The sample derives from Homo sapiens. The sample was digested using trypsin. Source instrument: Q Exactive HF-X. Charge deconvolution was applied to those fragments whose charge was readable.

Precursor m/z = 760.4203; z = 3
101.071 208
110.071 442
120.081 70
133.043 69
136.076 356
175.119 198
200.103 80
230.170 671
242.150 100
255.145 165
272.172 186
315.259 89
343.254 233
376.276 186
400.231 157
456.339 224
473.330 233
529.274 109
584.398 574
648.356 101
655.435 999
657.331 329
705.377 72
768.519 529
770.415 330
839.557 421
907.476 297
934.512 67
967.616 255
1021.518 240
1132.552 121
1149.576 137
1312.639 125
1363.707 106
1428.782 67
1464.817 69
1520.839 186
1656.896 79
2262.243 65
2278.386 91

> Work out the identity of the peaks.
175.119 y1 +R; 272.172 y2 +P; 400.231 y3 +Q; 529.274 y4 +E; 657.331 y5 +Q; 770.415 y6 +L; 907.476 y7 +H; 1021.518 y8 +N; 1149.576 y9 +Q; 1312.639 y10 +Y; 343.254 b1 +[+229.1629]-L; 456.339 b2 +L; 584.398 b3 +Q; 655.435 b4 +A; 768.519 b5 +L; 839.557 b6 +A; 967.616 b7 +Q; 255.145 y2-NH3; 1132.552 y9-NH3; 315.259 a1; 200.103 int QA; 242.150 int LQ; 101.071 Q immonium; 110.071 H immonium; 136.076 Y immonium; 230.170 cleaved tag

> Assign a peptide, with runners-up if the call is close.
[+229.1629]-LLQALAQYQNHLQEQPR
Reliability: 99%
Other possibilities: none close

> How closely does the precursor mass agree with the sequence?
The error is +0.2 ppm, given a calculated m/z of 760.4201.

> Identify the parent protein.
Myb-binding protein 1A (MYBBP1A, Q9BQG0), residues 162 to 178.

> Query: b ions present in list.
b1, b2, b3, b4, b5, b6 and b7.